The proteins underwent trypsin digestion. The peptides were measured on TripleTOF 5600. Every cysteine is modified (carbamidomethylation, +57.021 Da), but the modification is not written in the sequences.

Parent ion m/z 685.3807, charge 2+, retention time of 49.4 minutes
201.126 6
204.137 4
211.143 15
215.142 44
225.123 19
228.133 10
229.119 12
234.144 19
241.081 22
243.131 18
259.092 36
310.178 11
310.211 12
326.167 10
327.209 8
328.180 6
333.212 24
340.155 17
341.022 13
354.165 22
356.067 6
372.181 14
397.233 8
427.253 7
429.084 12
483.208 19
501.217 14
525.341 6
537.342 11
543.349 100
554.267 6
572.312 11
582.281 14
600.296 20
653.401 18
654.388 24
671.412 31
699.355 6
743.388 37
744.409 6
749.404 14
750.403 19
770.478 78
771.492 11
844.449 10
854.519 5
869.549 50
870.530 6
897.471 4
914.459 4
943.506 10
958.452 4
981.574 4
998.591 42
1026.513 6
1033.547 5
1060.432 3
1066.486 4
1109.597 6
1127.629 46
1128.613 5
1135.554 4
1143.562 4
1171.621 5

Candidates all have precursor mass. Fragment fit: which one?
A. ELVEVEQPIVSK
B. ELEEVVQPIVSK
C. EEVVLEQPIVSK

ELEEVVQPIVSK, choice B.

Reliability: 0.99
Assigned peaks:
211.143	internal PI
215.142	a2+
225.123	b2-H2O+
228.133	internal VQ
229.119	internal EV
234.144	y2+
241.081	internal EE-H2O
243.131	b2+
259.092	internal EE
310.211	internal PIV
327.209	y6-H2O++
333.212	y3+
354.165	b3-H2O+
372.181	b3+
483.208	b4-H2O+
501.217	b4+
525.341	y5-H2O+
543.349	y5+
582.281	b5-H2O+
600.296	b5+
653.401	y6-H2O+
654.388	y6-NH3+
671.412	y6+
699.355	b6+
770.478	y7+
869.549	y8+
981.574	y9-NH3+
998.591	y9+
1127.629	y10+